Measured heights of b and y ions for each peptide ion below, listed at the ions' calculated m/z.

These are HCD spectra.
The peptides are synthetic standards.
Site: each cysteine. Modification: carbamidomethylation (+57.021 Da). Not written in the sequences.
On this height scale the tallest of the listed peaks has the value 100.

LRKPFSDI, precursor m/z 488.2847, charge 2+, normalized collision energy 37
132.102	100	y1
247.129	26	y2
270.192	46	b2
365.224	35	b6²⁺
398.287	55	b3
422.737	44	b7²⁺
431.743	64	y7²⁺
642.409	46	b5
729.441	16	b6
844.468	64	b7
862.478	22	y7

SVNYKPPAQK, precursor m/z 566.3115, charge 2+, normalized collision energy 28
147.113	11	y1
187.108	28	b2
275.171	3	y2
301.151	32	b3
346.208	2	y3
416.240	3	y7²⁺
443.261	6	y4
464.214	12	b4
473.261	59	y8²⁺
522.795	8	y9²⁺
540.314	100	y5
592.309	3	b5
668.409	28	y6
689.362	3	b6
831.472	23	y7
857.452	8	b8
945.515	50	y8
985.510	9	b9

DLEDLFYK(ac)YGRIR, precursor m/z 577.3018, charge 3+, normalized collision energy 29
175.119	1	y1
229.118	11	b2
417.751	1	y6²⁺
473.188	1	b4
499.283	8	y7²⁺
572.817	16	y8²⁺
629.359	18	y9²⁺
686.872	42	y10²⁺
751.394	100	y11²⁺

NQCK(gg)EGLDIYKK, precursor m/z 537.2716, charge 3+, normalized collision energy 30
147.113	33	y1
243.109	36	b2
275.208	27	y2
276.181	9	y4²⁺
333.695	15	y5²⁺
387.664	4	b5²⁺
390.237	8	y6²⁺
403.139	8	b3
418.747	21	y7²⁺
438.271	44	y3
483.269	11	y8²⁺
530.230	6	b8²⁺
551.355	40	y4
604.338	23	y9²⁺
645.277	4	b4
666.382	83	y5
684.353	100	y10²⁺
748.382	18	y11²⁺
774.320	5	b5
779.466	13	y6
831.341	4	b6
836.488	46	y7
965.530	19	y8

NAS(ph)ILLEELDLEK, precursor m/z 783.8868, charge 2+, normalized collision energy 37
147.113	34	y1
186.087	40	b2
276.155	32	y2
353.086	24	b3
389.239	48	y3
504.266	53	y4
617.350	44	y5
746.393	46	y6
875.436	84	y7
988.520	100	y8
1101.604	62	y9
1214.688	18	y10

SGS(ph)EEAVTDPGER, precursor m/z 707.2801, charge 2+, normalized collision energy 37
175.119	7	y1
312.059	3	b3
458.236	100	y4
573.263	3	y5
674.310	9	y6
773.379	9	y7
844.416	12	y8
973.458	7	y9
1102.501	3	y10

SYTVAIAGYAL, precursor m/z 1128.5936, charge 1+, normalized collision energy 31
203.139	10	y2
251.103	22	b2
352.150	42	b3
451.219	39	b4
494.261	37	y5
522.256	100	b5
607.345	15	y6
635.340	25	b6
706.377	12	b7
763.398	15	b8
926.462	8	b9

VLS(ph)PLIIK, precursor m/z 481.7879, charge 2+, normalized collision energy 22
147.113	11	y1
213.160	49	b2
260.197	17	y2
373.281	5	y3
380.158	19	b3
432.254	40	y7²⁺
486.365	2	y4
583.418	36	y5
590.295	3	b5
703.379	3	b6
750.416	100	y6
816.463	1	b7
863.500	26	y7

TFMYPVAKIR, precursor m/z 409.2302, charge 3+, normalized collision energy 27
175.119	7	y1
249.123	12	b2
288.203	4	y2
293.705	2	y5²⁺
342.232	100	y6²⁺
380.164	1	b3
416.298	5	y3
423.763	28	y7²⁺
487.335	25	y4
489.284	14	y8²⁺
543.227	1	b4
562.818	6	y9²⁺
586.404	12	y5
683.456	75	y6
846.520	8	y7

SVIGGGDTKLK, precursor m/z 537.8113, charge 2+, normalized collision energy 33
147.113	3	y1
187.108	40	b2
260.197	2	y2
300.192	4	b3
359.708	3	y7²⁺
388.219	10	y8²⁺
388.292	3	y3
444.761	28	y9²⁺
489.340	10	y4
604.366	1	y5
661.388	4	y6
718.409	21	y7
775.431	100	y8
888.515	47	y9

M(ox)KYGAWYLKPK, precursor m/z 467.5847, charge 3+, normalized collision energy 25
147.113	6	y1
243.176	11	y4²⁺
244.166	53	y2
276.138	9	b2
284.133	3	b5²⁺
324.708	46	y5²⁺
372.261	35	y3
377.173	29	b6²⁺
417.747	27	y6²⁺
439.201	4	b3
453.266	3	y7²⁺
458.705	14	b7²⁺
481.777	9	y8²⁺
485.345	100	y4
496.222	5	b4
515.247	1	b8²⁺
563.308	34	y9²⁺
567.260	46	b5
579.294	1	b9²⁺
627.356	9	y10²⁺
627.821	2	b10²⁺
648.408	87	y5
753.339	39	b6
834.487	7	y6
916.402	8	b7
1029.486	2	b8

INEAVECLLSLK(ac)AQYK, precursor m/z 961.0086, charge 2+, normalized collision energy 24
147.113	6	y1
228.134	17	b2
310.176	20	y2
357.177	20	b3
428.214	33	b4
438.235	17	y3
509.272	46	y4
527.282	25	b5
656.325	14	b6
679.377	51	y5
697.871	1	y11²⁺
792.461	30	y6
816.356	12	b7
847.445	6	y14²⁺
879.493	100	y7
887.956	1	b15²⁺
904.467	3	y15²⁺
929.440	24	b8
992.578	63	y8
1042.524	20	b9
1105.662	28	y9
1129.556	6	b10
1242.640	4	b11
1265.692	57	y10
1394.735	94	y11
1412.745	8	b12
1483.782	3	b13
1493.803	32	y12
1564.840	15	y13
1611.841	1	b14
1693.883	5	y14

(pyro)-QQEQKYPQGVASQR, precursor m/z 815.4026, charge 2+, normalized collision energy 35
175.119	4	y1
240.098	24	b2
303.178	2	y2
369.140	16	b3
390.210	4	y3
421.728	3	y8²⁺
461.247	8	y4
497.199	5	b4
503.259	1	y9²⁺
560.315	2	y5
567.307	2	y10²⁺
617.337	9	y6
625.294	2	b5
745.395	4	y7
788.357	21	b6
842.448	100	y8
1005.511	30	y9
1133.606	7	y10

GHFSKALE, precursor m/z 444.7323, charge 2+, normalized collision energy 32
148.060	22	y1
195.088	100	b2
261.145	14	y2
279.145	1	b5²⁺
314.664	5	b6²⁺
342.156	22	b3
371.206	5	b7²⁺
416.222	30	y7²⁺
429.188	8	b4
460.277	8	y4
547.309	22	y5
557.283	8	b5
628.320	14	b6
694.377	18	y6
741.404	2	b7